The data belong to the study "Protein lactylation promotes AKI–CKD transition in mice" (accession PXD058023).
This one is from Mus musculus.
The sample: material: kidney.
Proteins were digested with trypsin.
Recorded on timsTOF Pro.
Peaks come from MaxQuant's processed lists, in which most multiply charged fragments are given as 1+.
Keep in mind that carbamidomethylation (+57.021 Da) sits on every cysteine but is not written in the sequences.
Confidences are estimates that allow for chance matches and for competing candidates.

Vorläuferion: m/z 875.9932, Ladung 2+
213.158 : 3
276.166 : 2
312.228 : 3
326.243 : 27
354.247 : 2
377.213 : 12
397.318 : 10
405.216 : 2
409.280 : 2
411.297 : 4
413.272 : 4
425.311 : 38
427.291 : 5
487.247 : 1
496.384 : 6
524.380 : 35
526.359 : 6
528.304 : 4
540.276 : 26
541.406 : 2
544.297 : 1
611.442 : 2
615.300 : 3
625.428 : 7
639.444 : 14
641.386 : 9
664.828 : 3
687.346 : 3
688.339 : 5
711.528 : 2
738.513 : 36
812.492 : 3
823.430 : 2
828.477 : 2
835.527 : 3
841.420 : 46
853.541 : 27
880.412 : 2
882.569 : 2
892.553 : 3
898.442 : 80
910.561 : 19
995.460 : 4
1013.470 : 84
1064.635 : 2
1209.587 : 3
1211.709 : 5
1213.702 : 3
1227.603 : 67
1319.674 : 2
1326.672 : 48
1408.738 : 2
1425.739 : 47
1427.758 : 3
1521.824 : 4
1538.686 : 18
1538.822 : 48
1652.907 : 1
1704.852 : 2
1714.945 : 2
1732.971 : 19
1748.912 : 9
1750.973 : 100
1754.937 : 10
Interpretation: VIIVVK[hydroxyisobutyryl]DGPGFYTTR
How sure: strong
Calculated mass: 1749.9665 Da | Matched intensity: 84% | Residues the ladder does not order: V1-I2, P9-G10, T14-R15
Matched peaks: 213.158 [b2]; 276.166 [y2]; 312.228 [internal IVV]; 326.243 [b3]; 377.213 [y3]; 397.318 [a4]; 413.272 [internal VVK[hydroxyisobutyryl]]; 425.311 [b4]; 496.384 [a5]; 524.380 [b5]; 526.359 [internal IVVK[hydroxyisobutyryl]]; 528.304 [internal VVK[hydroxyisobutyryl]D]; 540.276 [y4]; 687.346 [y5]; 738.513 [b6]; 835.527 [b7-H2O]; 841.420 [y7]; 853.541 [b7]; 882.569 [a8]; 892.553 [b8-H2O]; 898.442 [y8]; 910.561 [b8]; 995.460 [y9-H2O]; 1013.470 [y9]; 1064.635 [b10]; 1209.587 [y10-H2O]; 1211.709 [b11]; 1227.603 [y10]; 1326.672 [y11]; 1425.739 [y12]; 1538.822 [y13]; 1750.973 [parent]